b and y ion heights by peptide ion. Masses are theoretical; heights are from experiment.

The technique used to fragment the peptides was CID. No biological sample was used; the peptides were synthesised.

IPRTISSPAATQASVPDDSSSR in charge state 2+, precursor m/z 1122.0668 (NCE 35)
mz[349.183] = 1 y3
mz[367.245] = 2 b3
mz[436.215] = 76 y4
mz[468.293] = 3 b4
mz[548.311] = 3 b11++
mz[551.242] = 70 y5
mz[574.763] = 3 y11++
mz[612.341] = 2 b12++
mz[625.286] = 6 y12++
mz[647.859] = 2 b13++
mz[666.269] = 1 y6
mz[668.409] = 4 b6
mz[691.375] = 3 b14++
mz[696.323] = 2 y14++
mz[744.850] = 8 y15++
mz[755.441] = 5 b7
mz[763.322] = 36 y7
mz[831.882] = 5 y17++
mz[846.949] = 4 b17++
mz[852.494] = 1 b8
mz[862.390] = 8 y8
mz[923.531] = 3 b9
mz[938.948] = 5 y19++
mz[947.979] = 1 b19++
mz[949.422] = 14 y9
mz[991.495] = 2 b20++
mz[994.568] = 9 b10
mz[1016.998] = 78 y20++
mz[1020.459] = 6 y10
mz[1035.011] = 4 b21++
mz[1065.525] = 6 y21++
mz[1095.616] = 19 b11
mz[1148.518] = 6 y11
mz[1223.674] = 5 b12
mz[1249.566] = 12 y12
mz[1294.711] = 8 b13
mz[1320.603] = 7 y13
mz[1381.743] = 11 b14
mz[1391.640] = 3 y14
mz[1480.812] = 38 b15
mz[1488.693] = 19 y15
mz[1575.724] = 14 y16
mz[1577.865] = 3 b16
mz[1662.757] = 10 y17
mz[1692.891] = 99 b17
mz[1775.841] = 4 y18
mz[1807.918] = 100 b18
mz[1876.888] = 8 y19
mz[1894.950] = 1 b19

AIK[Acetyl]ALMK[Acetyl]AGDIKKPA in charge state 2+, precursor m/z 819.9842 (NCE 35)
mz[315.203] = 41 y3
mz[355.234] = 58 b3
mz[400.237] = 2 y8++
mz[420.754] = 3 b7++
mz[426.271] = 31 b4
mz[443.298] = 18 y4
mz[456.273] = 7 b8++
mz[484.784] = 9 b9++
mz[539.355] = 60 b5
mz[542.297] = 38 b10++
mz[550.810] = 5 y10++
mz[556.382] = 50 y5
mz[598.839] = 25 b11++
mz[607.352] = 4 y11++
mz[642.871] = 33 y12++
mz[662.886] = 13 b12++
mz[670.396] = 45 b6
mz[671.409] = 42 y6
mz[726.934] = 40 b13++
mz[727.924] = 57 y13++
mz[728.430] = 66 y7
mz[775.460] = 59 b14++
mz[784.466] = 77 y14++
mz[799.467] = 38 y8
mz[840.501] = 58 b7
mz[911.538] = 92 b8
mz[968.560] = 20 b9
mz[969.573] = 63 y9
mz[1083.587] = 86 b10
mz[1100.613] = 51 y10
mz[1196.671] = 92 b11
mz[1213.697] = 29 y11
mz[1284.734] = 38 y12
mz[1324.766] = 20 b12
mz[1452.861] = 100 b13
mz[1454.840] = 15 y13

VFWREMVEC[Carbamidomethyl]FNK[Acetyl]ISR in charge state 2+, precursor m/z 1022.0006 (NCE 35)
mz[375.235] = 5 y3
mz[545.341] = 8 y4
mz[548.266] = 1 y8++
mz[589.325] = 16 b4
mz[659.383] = 8 y5
mz[663.321] = 2 y10++
mz[718.367] = 15 b5
mz[727.842] = 3 y11++
mz[805.893] = 13 y12++
mz[806.452] = 20 y6
mz[834.887] = 19 b12++
mz[849.408] = 12 b6
mz[891.429] = 8 b13++
mz[898.932] = 18 y13++
mz[934.945] = 3 b14++
mz[948.476] = 22 b7
mz[966.483] = 100 y7
mz[1077.519] = 60 b8
mz[1095.525] = 42 y8
mz[1194.594] = 41 y9
mz[1237.549] = 4 b9
mz[1325.634] = 47 y10
mz[1384.618] = 5 b10
mz[1454.677] = 36 y11
mz[1498.661] = 17 b11
mz[1610.778] = 2 y12
mz[1668.766] = 8 b12
mz[1781.850] = 9 b13
mz[1868.882] = 4 b14

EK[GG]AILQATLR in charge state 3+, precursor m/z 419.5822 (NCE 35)
mz[175.119] = 2 y1
mz[222.116] = 1 b3++
mz[230.648] = 4 y4++
mz[288.203] = 6 y2
mz[294.677] = 22 y5++
mz[335.200] = 10 b5++
mz[351.219] = 11 y6++
mz[389.251] = 28 y3
mz[399.229] = 36 b6++
mz[407.761] = 100 y7++
mz[434.748] = 6 b7++
mz[443.225] = 2 b3
mz[460.288] = 62 y4
mz[485.272] = 2 b8++
mz[556.309] = 4 b4
mz[588.346] = 23 y5
mz[669.393] = 7 b5
mz[797.452] = 1 b6